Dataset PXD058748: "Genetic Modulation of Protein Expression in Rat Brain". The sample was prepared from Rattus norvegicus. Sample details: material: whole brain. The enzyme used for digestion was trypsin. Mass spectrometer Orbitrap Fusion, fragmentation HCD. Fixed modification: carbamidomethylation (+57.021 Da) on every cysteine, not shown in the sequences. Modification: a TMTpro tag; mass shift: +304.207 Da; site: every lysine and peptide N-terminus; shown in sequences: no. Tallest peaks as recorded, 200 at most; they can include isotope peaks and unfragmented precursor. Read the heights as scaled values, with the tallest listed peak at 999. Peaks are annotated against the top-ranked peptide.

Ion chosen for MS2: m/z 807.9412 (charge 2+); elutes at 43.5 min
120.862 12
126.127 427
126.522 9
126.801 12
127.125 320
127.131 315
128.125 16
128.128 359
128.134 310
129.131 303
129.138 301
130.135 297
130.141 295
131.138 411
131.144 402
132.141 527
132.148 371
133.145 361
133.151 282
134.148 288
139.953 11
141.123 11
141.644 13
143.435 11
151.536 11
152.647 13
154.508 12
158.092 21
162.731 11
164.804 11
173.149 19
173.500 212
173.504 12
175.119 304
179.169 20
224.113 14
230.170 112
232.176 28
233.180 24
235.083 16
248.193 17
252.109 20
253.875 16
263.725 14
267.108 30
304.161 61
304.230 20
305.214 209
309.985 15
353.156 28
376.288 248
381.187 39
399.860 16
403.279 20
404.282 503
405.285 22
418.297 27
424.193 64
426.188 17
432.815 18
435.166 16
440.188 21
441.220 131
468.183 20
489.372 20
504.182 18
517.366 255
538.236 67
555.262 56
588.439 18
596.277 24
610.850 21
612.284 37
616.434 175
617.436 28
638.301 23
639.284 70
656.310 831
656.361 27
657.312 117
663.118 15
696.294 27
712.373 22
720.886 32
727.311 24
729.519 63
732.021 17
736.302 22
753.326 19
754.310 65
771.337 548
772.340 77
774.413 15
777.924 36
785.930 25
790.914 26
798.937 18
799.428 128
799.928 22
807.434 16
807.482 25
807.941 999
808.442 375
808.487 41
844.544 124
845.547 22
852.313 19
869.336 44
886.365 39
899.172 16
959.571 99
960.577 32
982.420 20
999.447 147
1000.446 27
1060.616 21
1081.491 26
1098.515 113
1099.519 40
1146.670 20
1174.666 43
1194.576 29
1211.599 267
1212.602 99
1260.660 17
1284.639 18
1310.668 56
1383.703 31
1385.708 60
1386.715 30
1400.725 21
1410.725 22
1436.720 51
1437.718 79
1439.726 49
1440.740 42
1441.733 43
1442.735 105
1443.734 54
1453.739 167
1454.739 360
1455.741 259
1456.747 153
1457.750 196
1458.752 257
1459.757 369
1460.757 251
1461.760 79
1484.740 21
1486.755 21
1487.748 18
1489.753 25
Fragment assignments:
175.119: y1
304.161: y2
441.220: y3
555.262: y4
656.310: y5
771.337: y6
886.365: y7
999.447: y8
1098.515: y9
1211.599: y10
404.282: b1
517.366: b2
616.434: b3
729.519: b4
844.544: b5
959.571: b6
1060.616: b7
1174.666: b8
656.361: b9^2
720.886: b10^2
158.092: y1-NH3
424.193: y3-NH3
538.236: y4-NH3
638.301: y5-H2O
639.284: y5-NH3
753.326: y6-H2O
754.310: y6-NH3
869.336: y7-NH3
982.420: y8-NH3
1081.491: y9-NH3
1194.576: y10-NH3
712.373: b10-NH3^2
376.288: a1
489.372: a2
588.439: a3
1146.670: a8
798.937: prec-H2O^2
799.428: prec-NH3^2
807.941: prec^2
224.113: NH-CO internal
252.109: NH internal
267.108: HE internal
353.156: TNH internal
468.183: DTNH internal
305.214: intact tag
126.127: reporter
127.125: reporter
127.131: reporter
128.125: reporter
128.128: reporter
128.134: reporter
129.131: reporter
129.138: reporter
130.135: reporter
130.141: reporter
131.138: reporter
131.144: reporter
132.141: reporter
132.148: reporter
133.145: reporter
133.151: reporter
134.148: reporter
405.285: b1+i
617.436: b3+i
657.312: y5+i
772.340: y6+i
799.928: prec-NH3^2+i
808.442: prec^2+i
845.547: b5+i
960.577: b6+i
1000.446: y8+i
1099.519: y9+i
1212.602: y10+i
Peptide matches:
* VLVLDDTNHER [99%]
Modified residues: only the fixed ones
Molecular formula: C63[13C]7H116N18[15N]2O23
Error: -1.2 ppm
Bonds covered: 10 of 10
Stretches of unproven order: none